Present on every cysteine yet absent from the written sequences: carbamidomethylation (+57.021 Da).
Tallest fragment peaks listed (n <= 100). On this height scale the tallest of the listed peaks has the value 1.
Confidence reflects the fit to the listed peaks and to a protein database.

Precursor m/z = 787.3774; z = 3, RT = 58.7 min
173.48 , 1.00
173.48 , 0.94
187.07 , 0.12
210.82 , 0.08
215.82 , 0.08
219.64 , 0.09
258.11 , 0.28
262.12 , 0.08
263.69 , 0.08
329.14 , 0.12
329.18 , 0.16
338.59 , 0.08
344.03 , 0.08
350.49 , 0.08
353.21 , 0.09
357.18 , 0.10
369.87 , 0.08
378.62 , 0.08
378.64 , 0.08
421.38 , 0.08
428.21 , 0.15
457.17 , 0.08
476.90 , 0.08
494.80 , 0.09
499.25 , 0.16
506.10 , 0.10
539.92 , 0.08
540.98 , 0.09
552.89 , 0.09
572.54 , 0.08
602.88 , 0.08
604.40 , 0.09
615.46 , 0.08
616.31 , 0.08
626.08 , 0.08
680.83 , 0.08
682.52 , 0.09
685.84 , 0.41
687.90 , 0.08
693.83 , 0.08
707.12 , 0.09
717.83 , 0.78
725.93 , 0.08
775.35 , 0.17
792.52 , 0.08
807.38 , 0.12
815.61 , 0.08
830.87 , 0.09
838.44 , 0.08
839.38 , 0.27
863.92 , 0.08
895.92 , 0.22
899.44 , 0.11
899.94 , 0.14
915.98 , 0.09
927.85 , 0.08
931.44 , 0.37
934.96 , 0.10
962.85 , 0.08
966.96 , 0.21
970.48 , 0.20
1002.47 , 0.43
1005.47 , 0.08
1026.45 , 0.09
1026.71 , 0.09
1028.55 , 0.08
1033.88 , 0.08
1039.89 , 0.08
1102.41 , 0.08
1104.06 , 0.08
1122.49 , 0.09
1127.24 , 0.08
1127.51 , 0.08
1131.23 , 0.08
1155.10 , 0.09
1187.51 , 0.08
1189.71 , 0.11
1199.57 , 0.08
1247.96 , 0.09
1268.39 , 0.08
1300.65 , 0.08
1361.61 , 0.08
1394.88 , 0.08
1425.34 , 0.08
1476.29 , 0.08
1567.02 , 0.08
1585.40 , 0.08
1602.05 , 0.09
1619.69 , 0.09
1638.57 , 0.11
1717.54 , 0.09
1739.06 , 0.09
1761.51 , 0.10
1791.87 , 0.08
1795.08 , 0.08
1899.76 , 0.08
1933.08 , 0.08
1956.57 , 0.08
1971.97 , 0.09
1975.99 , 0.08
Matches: {"ADAVAAALQDPSATSDRTEM(+15.99)PAR": 0.90}
Elemental formula: C95H158N30O38S | Calculated mass: 2359.1074 Da | Explained intensity: 36% | Protein: Glucosamine/galactosamine-6-phosphate isomerase domain-containing protein (CHLRE_08g370650v5, A0A2K3DH97) | Observed mass: 2359.110 Da | Order not shown by the fragments: A1-D2, P11-R23
Explained peaks:
187.07: b2
258.11: b3
329.18: a4
357.18: b4
428.21: b5
499.25: b6
685.84: y13-CH4SO(2+)
717.83: y13(2+)
775.35: y14(2+)
807.38: y15-CH4SO(2+)
830.87: y15-NH3(2+)
839.38: y15(2+)
863.92: y16-CH4SO(2+)
895.92: y16(2+)
899.44: y17-CH4SO(2+)
899.94: y17-CH4SO(2+) M+1
931.44: y17(2+)
934.96: y18-CH4SO(2+)
966.96: y18(2+)
970.48: y19-CH4SO(2+)
1002.47: y19(2+)

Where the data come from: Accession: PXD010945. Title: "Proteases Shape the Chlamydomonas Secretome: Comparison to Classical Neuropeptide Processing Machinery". Sample source (organism): Chlamydomonas reinhardtii. Sample details: material: soluble secretome of mating gametes; extract: SDS-PAGE gel slice, tryptic digest. Protease used: trypsin. The mass spectrometer used was Orbitrap Fusion, with HCD as the fragmentation method.